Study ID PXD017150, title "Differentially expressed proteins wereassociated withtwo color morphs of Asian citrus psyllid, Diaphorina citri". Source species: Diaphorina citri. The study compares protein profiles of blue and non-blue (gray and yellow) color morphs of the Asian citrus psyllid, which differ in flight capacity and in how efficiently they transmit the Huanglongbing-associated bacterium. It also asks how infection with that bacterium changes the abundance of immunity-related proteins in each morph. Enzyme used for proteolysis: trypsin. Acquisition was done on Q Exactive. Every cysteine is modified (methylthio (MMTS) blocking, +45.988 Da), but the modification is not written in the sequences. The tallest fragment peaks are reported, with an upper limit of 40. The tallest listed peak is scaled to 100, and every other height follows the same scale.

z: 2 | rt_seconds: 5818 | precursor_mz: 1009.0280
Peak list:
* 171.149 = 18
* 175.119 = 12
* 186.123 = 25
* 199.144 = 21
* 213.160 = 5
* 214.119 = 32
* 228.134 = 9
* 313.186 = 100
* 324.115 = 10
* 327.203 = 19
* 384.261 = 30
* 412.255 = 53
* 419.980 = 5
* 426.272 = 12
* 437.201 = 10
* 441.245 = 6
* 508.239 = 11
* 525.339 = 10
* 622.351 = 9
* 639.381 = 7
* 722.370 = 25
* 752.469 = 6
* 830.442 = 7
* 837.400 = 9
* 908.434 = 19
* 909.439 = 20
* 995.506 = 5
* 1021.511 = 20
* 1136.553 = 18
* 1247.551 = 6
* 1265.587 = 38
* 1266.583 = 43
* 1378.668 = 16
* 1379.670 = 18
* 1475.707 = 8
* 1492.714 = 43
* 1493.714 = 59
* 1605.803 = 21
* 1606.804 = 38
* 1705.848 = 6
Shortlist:
1) VVNVINIEDIADTLALCR (99%)
Formula: C86H149N23O28S2; Monoisotopic mass: 2016.0384 Da; Mass error: +1.5 ppm; Share of listed intensity explained: 96%; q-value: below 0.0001; Taxon: Diaphorina citri; Residues the ladder does not order: T13-L14
Labelled peaks: 171.149: a(2) | 175.119: y(1) | 186.123: internal VN-28 | 199.144: b(2) | 213.160: internal VI | 214.119: internal VN | 228.134: internal IN | 313.186: b(3) | 324.115: y(2) | 327.203: internal NVI | 384.261: a(4) | 412.255: b(4) | 426.272: internal VNVI | 437.201: y(3) | 441.245: internal NVIN | 508.239: y(4) | 525.339: b(5) | 622.351: b(6)-17 | 639.381: b(6) | 722.370: y(6) | 752.469: b(7) | 837.400: y(7) | 908.434: y(8) | 909.439: y(8) 13C | 1021.511: y(9) | 1136.553: y(10) | 1265.587: y(11) | 1266.583: y(11) 13C | 1378.668: y(12) | 1379.670: y(12) 13C | 1475.707: y(13)-17 | 1492.714: y(13) | 1493.714: y(13) 13C | 1605.803: y(14) | 1606.804: y(14) 13C